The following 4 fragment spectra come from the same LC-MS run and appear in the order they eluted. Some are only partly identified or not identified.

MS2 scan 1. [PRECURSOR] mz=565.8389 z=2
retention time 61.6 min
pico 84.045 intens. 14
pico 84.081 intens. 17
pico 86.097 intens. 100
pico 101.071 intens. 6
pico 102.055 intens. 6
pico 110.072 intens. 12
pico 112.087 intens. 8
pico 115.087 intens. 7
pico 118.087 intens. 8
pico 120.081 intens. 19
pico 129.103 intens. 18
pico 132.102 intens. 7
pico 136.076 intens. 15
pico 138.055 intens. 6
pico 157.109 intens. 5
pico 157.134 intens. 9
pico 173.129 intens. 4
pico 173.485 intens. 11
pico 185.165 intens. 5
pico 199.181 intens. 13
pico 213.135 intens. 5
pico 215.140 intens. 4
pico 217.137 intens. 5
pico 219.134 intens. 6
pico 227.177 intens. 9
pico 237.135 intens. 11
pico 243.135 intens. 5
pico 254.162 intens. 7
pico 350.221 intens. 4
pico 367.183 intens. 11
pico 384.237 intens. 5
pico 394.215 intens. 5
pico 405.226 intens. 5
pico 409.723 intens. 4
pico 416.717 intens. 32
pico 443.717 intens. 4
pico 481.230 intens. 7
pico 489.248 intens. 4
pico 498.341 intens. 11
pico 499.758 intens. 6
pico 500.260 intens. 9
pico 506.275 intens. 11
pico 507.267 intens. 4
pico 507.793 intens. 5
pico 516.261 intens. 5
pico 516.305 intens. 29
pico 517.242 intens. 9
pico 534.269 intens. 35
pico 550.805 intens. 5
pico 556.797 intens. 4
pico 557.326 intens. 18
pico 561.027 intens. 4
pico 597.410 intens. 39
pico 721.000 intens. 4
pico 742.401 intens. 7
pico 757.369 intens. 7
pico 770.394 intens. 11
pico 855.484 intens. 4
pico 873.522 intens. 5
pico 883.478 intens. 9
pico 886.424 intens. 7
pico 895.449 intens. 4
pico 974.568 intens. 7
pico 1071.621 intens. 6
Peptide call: RTFEPRLLV
Reliability: 99%
PTMs: none
Theoretical neutral mass: 1129.6608 Da
Ion assignments:
pico 84.045 intens. 14 (imm. E-H2O)
pico 84.081 intens. 17 (n/a)
pico 86.097 intens. 100 (imm. L/I)
pico 101.071 intens. 6 (n/a)
pico 102.055 intens. 6 (imm. E)
pico 110.072 intens. 12 (n/a)
pico 112.087 intens. 8 (imm. R-NH3)
pico 115.087 intens. 7 (n/a)
pico 118.087 intens. 8 (y1)
pico 120.081 intens. 19 (imm. F)
pico 129.103 intens. 18 (n/a)
pico 132.102 intens. 7 (n/a)
pico 136.076 intens. 15 (n/a)
pico 138.055 intens. 6 (n/a)
pico 157.109 intens. 5 (n/a)
pico 157.134 intens. 9 (n/a)
pico 173.129 intens. 4 (n/a)
pico 173.485 intens. 11 (n/a)
pico 185.165 intens. 5 (n/a)
pico 199.181 intens. 13 (n/a)
pico 213.135 intens. 5 (n/a)
pico 215.140 intens. 4 (n/a)
pico 217.137 intens. 5 (n/a)
pico 219.134 intens. 6 (n/a)
pico 227.177 intens. 9 (n/a)
pico 237.135 intens. 11 (n/a)
pico 243.135 intens. 5 (n/a)
pico 254.162 intens. 7 (n/a)
pico 350.221 intens. 4 (n/a)
pico 367.183 intens. 11 (n/a)
pico 384.237 intens. 5 (n/a)
pico 394.215 intens. 5 (b6++)
pico 405.226 intens. 5 (b3)
pico 409.723 intens. 4 (n/a)
pico 416.717 intens. 32 (n/a)
pico 443.717 intens. 4 (n/a)
pico 481.230 intens. 7 (n/a)
pico 489.248 intens. 4 (n/a)
pico 498.341 intens. 11 (n/a)
pico 499.758 intens. 6 (n/a)
pico 500.260 intens. 9 (n/a)
pico 506.275 intens. 11 (a4)
pico 507.267 intens. 4 (n/a)
pico 507.793 intens. 5 (n/a)
pico 516.261 intens. 5 (b4-H2O)
pico 516.305 intens. 29 (n/a)
pico 517.242 intens. 9 (b4-NH3)
pico 534.269 intens. 35 (b4)
pico 550.805 intens. 5 (n/a)
pico 556.797 intens. 4 (n/a)
pico 557.326 intens. 18 (prec-NH3++)
pico 561.027 intens. 4 (n/a)
pico 597.410 intens. 39 (y5)
pico 721.000 intens. 4 (n/a)
pico 742.401 intens. 7 (n/a)
pico 757.369 intens. 7 (n/a)
pico 770.394 intens. 11 (b6-NH3)
pico 855.484 intens. 4 (n/a)
pico 873.522 intens. 5 (y7)
pico 883.478 intens. 9 (b7-NH3)
pico 886.424 intens. 7 (n/a)
pico 895.449 intens. 4 (n/a)
pico 974.568 intens. 7 (y8)
pico 1071.621 intens. 6 (n/a)

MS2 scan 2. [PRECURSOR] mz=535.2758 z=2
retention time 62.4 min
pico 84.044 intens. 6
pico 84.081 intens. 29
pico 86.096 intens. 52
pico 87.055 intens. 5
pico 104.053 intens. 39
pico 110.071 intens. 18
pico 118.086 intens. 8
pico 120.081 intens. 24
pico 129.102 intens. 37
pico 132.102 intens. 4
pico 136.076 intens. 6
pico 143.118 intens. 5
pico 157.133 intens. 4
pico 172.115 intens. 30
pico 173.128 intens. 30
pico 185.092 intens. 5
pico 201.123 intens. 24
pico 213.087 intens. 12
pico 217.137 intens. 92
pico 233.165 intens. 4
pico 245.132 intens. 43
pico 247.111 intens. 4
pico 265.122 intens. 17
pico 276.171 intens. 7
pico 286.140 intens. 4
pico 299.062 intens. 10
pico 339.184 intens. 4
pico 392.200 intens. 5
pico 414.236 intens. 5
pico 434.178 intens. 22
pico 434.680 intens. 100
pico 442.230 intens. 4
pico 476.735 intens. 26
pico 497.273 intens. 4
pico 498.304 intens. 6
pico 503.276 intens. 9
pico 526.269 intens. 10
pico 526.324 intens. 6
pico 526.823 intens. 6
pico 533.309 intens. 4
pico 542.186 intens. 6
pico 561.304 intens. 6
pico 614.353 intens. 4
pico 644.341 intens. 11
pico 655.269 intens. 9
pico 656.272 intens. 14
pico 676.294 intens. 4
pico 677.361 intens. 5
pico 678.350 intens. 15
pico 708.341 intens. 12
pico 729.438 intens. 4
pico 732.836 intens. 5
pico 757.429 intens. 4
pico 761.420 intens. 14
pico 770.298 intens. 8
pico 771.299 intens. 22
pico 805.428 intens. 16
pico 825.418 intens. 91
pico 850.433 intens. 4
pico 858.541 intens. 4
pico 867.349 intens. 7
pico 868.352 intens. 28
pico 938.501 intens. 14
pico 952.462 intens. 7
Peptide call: MLLYQGVM[Oxidation]V
Reliability: 40%
Lower-ranked matches: MLLYQGM[Oxidation]VV, 30%
The order of two neighbouring residues is in doubt.
Ion assignments (top candidate):
pico 84.044 intens. 6 (imm. Q-NH3)
pico 84.081 intens. 29 (n/a)
pico 86.096 intens. 52 (imm. L/I)
pico 87.055 intens. 5 (n/a)
pico 104.053 intens. 39 (imm. M)
pico 110.071 intens. 18 (n/a)
pico 118.086 intens. 8 (y1)
pico 120.081 intens. 24 (n/a)
pico 129.102 intens. 37 (n/a)
pico 132.102 intens. 4 (n/a)
pico 136.076 intens. 6 (imm. Y)
pico 143.118 intens. 5 (n/a)
pico 157.133 intens. 4 (n/a)
pico 172.115 intens. 30 (n/a)
pico 173.128 intens. 30 (n/a)
pico 185.092 intens. 5 (n/a)
pico 201.123 intens. 24 (y2-CH4SO)
pico 213.087 intens. 12 (n/a)
pico 217.137 intens. 92 (a2)
pico 233.165 intens. 4 (n/a)
pico 245.132 intens. 43 (b2)
pico 247.111 intens. 4 (y2-H2O)
pico 265.122 intens. 17 (y2)
pico 276.171 intens. 7 (n/a)
pico 286.140 intens. 4 (n/a)
pico 299.062 intens. 10 (n/a)
pico 339.184 intens. 4 (n/a)
pico 392.200 intens. 5 (n/a)
pico 414.236 intens. 5 (n/a)
pico 434.178 intens. 22 (n/a)
pico 434.680 intens. 100 (n/a)
pico 442.230 intens. 4 (n/a)
pico 476.735 intens. 26 (n/a)
pico 497.273 intens. 4 (n/a)
pico 498.304 intens. 6 (n/a)
pico 503.276 intens. 9 (prec-CH4SO++)
pico 526.269 intens. 10 (prec-H2O++)
pico 526.324 intens. 6 (n/a)
pico 526.823 intens. 6 (n/a)
pico 533.309 intens. 4 (n/a)
pico 542.186 intens. 6 (n/a)
pico 561.304 intens. 6 (n/a)
pico 614.353 intens. 4 (n/a)
pico 644.341 intens. 11 (n/a)
pico 655.269 intens. 9 (n/a)
pico 656.272 intens. 14 (n/a)
pico 676.294 intens. 4 (n/a)
pico 677.361 intens. 5 (n/a)
pico 678.350 intens. 15 (n/a)
pico 708.341 intens. 12 (n/a)
pico 729.438 intens. 4 (n/a)
pico 732.836 intens. 5 (n/a)
pico 757.429 intens. 4 (n/a)
pico 761.420 intens. 14 (y7-CH4SO)
pico 770.298 intens. 8 (n/a)
pico 771.299 intens. 22 (n/a)
pico 805.428 intens. 16 (b7)
pico 825.418 intens. 91 (y7)
pico 850.433 intens. 4 (n/a)
pico 858.541 intens. 4 (n/a)
pico 867.349 intens. 7 (n/a)
pico 868.352 intens. 28 (n/a)
pico 938.501 intens. 14 (y8)
pico 952.462 intens. 7 (b8)

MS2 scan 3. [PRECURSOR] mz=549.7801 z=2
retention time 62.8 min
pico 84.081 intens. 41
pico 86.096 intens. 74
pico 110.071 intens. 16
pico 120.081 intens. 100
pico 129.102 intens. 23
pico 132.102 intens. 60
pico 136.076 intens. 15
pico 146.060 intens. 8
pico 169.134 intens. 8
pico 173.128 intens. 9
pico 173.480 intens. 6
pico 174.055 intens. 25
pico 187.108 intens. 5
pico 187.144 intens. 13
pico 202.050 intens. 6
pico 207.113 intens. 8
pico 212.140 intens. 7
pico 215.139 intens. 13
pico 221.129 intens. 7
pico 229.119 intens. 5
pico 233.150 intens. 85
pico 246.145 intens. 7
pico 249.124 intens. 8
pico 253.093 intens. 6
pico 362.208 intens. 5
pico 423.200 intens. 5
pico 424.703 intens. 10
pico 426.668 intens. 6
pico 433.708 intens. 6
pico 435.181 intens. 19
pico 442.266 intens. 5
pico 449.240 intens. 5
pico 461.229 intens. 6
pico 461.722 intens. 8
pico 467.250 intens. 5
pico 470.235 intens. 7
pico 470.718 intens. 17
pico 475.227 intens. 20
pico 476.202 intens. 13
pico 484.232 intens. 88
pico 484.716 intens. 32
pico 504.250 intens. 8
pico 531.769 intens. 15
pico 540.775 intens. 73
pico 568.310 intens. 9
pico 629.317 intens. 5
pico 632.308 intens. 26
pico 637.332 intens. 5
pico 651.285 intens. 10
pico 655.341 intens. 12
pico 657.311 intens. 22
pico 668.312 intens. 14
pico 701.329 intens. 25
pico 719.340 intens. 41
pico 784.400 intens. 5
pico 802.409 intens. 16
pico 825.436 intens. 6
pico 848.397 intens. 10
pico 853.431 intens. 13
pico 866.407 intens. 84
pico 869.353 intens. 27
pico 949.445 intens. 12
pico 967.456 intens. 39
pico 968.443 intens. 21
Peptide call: KM[Oxidation]LDGASFTL
Reliability: 99%
PTMs: oxidation on M2
Theoretical neutral mass: 1097.5427 Da
Ion assignments:
pico 84.081 intens. 41 (imm. K-NH3)
pico 86.096 intens. 74 (imm. L/I)
pico 110.071 intens. 16 (n/a)
pico 120.081 intens. 100 (imm. F)
pico 129.102 intens. 23 (n/a)
pico 132.102 intens. 60 (y1)
pico 136.076 intens. 15 (n/a)
pico 146.060 intens. 8 (n/a)
pico 169.134 intens. 8 (n/a)
pico 173.128 intens. 9 (n/a)
pico 173.480 intens. 6 (n/a)
pico 174.055 intens. 25 (n/a)
pico 187.108 intens. 5 (n/a)
pico 187.144 intens. 13 (n/a)
pico 202.050 intens. 6 (n/a)
pico 207.113 intens. 8 (n/a)
pico 212.140 intens. 7 (b2-CH4SO)
pico 215.139 intens. 13 (y2-H2O)
pico 221.129 intens. 7 (internal FT-CO)
pico 229.119 intens. 5 (internal LD)
pico 233.150 intens. 85 (y2)
pico 246.145 intens. 7 (n/a)
pico 249.124 intens. 8 (internal FT)
pico 253.093 intens. 6 (n/a)
pico 362.208 intens. 5 (y3-H2O)
pico 423.200 intens. 5 (n/a)
pico 424.703 intens. 10 (b8-H2O++)
pico 426.668 intens. 6 (n/a)
pico 433.708 intens. 6 (b8++)
pico 435.181 intens. 19 (n/a)
pico 442.266 intens. 5 (n/a)
pico 449.240 intens. 5 (y4-H2O)
pico 461.229 intens. 6 (n/a)
pico 461.722 intens. 8 (n/a)
pico 467.250 intens. 5 (y4)
pico 470.235 intens. 7 (n/a)
pico 470.718 intens. 17 (n/a)
pico 475.227 intens. 20 (b9-H2O++)
pico 476.202 intens. 13 (n/a)
pico 484.232 intens. 88 (b9++)
pico 484.716 intens. 32 (n/a)
pico 504.250 intens. 8 (b4)
pico 531.769 intens. 15 (n/a)
pico 540.775 intens. 73 (prec-H2O++)
pico 568.310 intens. 9 (b6-CH4SO)
pico 629.317 intens. 5 (n/a)
pico 632.308 intens. 26 (b6)
pico 637.332 intens. 5 (n/a)
pico 651.285 intens. 10 (n/a)
pico 655.341 intens. 12 (b7-CH4SO)
pico 657.311 intens. 22 (n/a)
pico 668.312 intens. 14 (n/a)
pico 701.329 intens. 25 (b7-H2O)
pico 719.340 intens. 41 (b7)
pico 784.400 intens. 5 (n/a)
pico 802.409 intens. 16 (b8-CH4SO)
pico 825.436 intens. 6 (n/a)
pico 848.397 intens. 10 (b8-H2O)
pico 853.431 intens. 13 (n/a)
pico 866.407 intens. 84 (b8)
pico 869.353 intens. 27 (n/a)
pico 949.445 intens. 12 (b9-H2O)
pico 967.456 intens. 39 (b9)
pico 968.443 intens. 21 (n/a)

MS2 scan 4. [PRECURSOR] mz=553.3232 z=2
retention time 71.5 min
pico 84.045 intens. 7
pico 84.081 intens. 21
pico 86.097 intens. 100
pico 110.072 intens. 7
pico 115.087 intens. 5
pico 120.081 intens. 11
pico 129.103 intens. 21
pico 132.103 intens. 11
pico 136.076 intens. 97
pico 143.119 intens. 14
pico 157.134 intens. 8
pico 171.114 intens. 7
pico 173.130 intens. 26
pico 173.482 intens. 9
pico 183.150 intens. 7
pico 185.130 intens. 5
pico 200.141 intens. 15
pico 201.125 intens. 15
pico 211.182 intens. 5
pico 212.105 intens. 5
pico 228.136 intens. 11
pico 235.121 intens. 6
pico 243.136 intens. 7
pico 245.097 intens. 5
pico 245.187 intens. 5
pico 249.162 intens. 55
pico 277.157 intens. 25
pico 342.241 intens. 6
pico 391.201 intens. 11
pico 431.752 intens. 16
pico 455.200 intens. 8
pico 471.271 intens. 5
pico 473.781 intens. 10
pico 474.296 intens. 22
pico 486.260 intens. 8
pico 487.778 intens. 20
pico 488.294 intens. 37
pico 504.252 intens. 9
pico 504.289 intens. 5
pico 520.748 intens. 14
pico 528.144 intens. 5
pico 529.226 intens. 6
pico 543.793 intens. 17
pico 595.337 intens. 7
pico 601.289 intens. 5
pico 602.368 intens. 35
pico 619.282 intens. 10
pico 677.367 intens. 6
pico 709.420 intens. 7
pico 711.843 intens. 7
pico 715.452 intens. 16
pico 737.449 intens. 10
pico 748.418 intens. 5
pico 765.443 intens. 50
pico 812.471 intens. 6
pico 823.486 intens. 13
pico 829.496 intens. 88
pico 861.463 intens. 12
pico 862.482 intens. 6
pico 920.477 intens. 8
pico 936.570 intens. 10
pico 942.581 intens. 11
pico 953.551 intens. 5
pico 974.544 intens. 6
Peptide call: YLNISRNLL
Reliability: 99%
PTMs: none
Theoretical neutral mass: 1104.6291 Da
Ion assignments:
pico 84.045 intens. 7 (n/a)
pico 84.081 intens. 21 (n/a)
pico 86.097 intens. 100 (imm. L/I)
pico 110.072 intens. 7 (n/a)
pico 115.087 intens. 5 (n/a)
pico 120.081 intens. 11 (n/a)
pico 129.103 intens. 21 (n/a)
pico 132.103 intens. 11 (y1)
pico 136.076 intens. 97 (imm. Y)
pico 143.119 intens. 14 (n/a)
pico 157.134 intens. 8 (n/a)
pico 171.114 intens. 7 (n/a)
pico 173.130 intens. 26 (n/a)
pico 173.482 intens. 9 (n/a)
pico 183.150 intens. 7 (n/a)
pico 185.130 intens. 5 (n/a)
pico 200.141 intens. 15 (internal LN-CO)
pico 201.125 intens. 15 (n/a)
pico 211.182 intens. 5 (n/a)
pico 212.105 intens. 5 (n/a)
pico 228.136 intens. 11 (internal LN)
pico 235.121 intens. 6 (n/a)
pico 243.136 intens. 7 (n/a)
pico 245.097 intens. 5 (n/a)
pico 245.187 intens. 5 (y2)
pico 249.162 intens. 55 (a2)
pico 277.157 intens. 25 (b2)
pico 342.241 intens. 6 (n/a)
pico 391.201 intens. 11 (b3)
pico 431.752 intens. 16 (n/a)
pico 455.200 intens. 8 (n/a)
pico 471.271 intens. 5 (internal NISR)
pico 473.781 intens. 10 (n/a)
pico 474.296 intens. 22 (n/a)
pico 486.260 intens. 8 (n/a)
pico 487.778 intens. 20 (b8++)
pico 488.294 intens. 37 (n/a)
pico 504.252 intens. 9 (n/a)
pico 504.289 intens. 5 (b4)
pico 520.748 intens. 14 (n/a)
pico 528.144 intens. 5 (n/a)
pico 529.226 intens. 6 (n/a)
pico 543.793 intens. 17 (n/a)
pico 595.337 intens. 7 (n/a)
pico 601.289 intens. 5 (n/a)
pico 602.368 intens. 35 (y5)
pico 619.282 intens. 10 (n/a)
pico 677.367 intens. 6 (n/a)
pico 709.420 intens. 7 (n/a)
pico 711.843 intens. 7 (n/a)
pico 715.452 intens. 16 (y6)
pico 737.449 intens. 10 (n/a)
pico 748.418 intens. 5 (n/a)
pico 765.443 intens. 50 (n/a)
pico 812.471 intens. 6 (y7-NH3)
pico 823.486 intens. 13 (n/a)
pico 829.496 intens. 88 (y7)
pico 861.463 intens. 12 (b7)
pico 862.482 intens. 6 (n/a)
pico 920.477 intens. 8 (n/a)
pico 936.570 intens. 10 (n/a)
pico 942.581 intens. 11 (y8)
pico 953.551 intens. 5 (n/a)
pico 974.544 intens. 6 (b8)
Probably mixed in: SLADVDPM[Oxidation]QL (2+), giving b2 = 201.125; b5 = 486.260; y4 = 504.252; b6 = 601.289; y5 = 619.282

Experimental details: In terms of species, the sample is from Homo sapiens. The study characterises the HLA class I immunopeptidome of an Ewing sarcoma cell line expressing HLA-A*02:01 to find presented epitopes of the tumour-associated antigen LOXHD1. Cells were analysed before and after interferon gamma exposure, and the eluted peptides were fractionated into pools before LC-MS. Recorded for this sample: run type: fraction series; strain: SK-N-MC expressing HLA-A*02:01; material: cells; health: Ewing sarcoma; treatment: interferon gamma; dose: 100 IU/mL; time: 24 h; extract: HLA class I peptides (bb7.2 immunoprecipitation); fraction: 5. Digestion: none; peptides measured without protease treatment. The measurements used Orbitrap Fusion as the mass spectrometer and HCD for fragmentation.